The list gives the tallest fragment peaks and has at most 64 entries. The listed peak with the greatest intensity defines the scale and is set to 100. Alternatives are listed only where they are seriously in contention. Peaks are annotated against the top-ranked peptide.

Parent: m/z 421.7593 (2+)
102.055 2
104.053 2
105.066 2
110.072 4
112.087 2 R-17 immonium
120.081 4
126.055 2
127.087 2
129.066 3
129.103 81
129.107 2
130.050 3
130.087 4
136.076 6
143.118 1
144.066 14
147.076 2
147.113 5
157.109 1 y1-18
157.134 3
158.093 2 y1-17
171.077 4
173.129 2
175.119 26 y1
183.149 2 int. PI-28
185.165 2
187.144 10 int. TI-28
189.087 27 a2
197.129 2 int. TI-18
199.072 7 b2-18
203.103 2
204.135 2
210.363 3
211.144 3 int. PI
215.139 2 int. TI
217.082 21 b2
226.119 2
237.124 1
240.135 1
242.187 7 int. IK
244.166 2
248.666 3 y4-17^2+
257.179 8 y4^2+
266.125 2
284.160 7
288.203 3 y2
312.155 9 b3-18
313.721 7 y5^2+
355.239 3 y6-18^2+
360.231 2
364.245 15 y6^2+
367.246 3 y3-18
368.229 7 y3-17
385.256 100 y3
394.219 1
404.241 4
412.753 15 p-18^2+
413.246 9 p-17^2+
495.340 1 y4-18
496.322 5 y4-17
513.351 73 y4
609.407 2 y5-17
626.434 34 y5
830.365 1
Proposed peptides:
  DTIKPIR (confidence 0.99)
Modified residues: none
Molecular formula: C37H67N11O11
Precursor error: +2.2 ppm
Share of listed intensity explained: 70%
Backbone bonds with an ion: 6 of 6
Neutral mass: 841.504 Da

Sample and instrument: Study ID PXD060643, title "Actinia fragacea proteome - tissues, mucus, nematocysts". The analysed material came from Actinia fragacea. Sample conditions: extract: SDT buffer protein extract, trypsin digest. Protease: trypsin. The mass spectrometer used was Q Exactive HF, with HCD as the fragmentation method.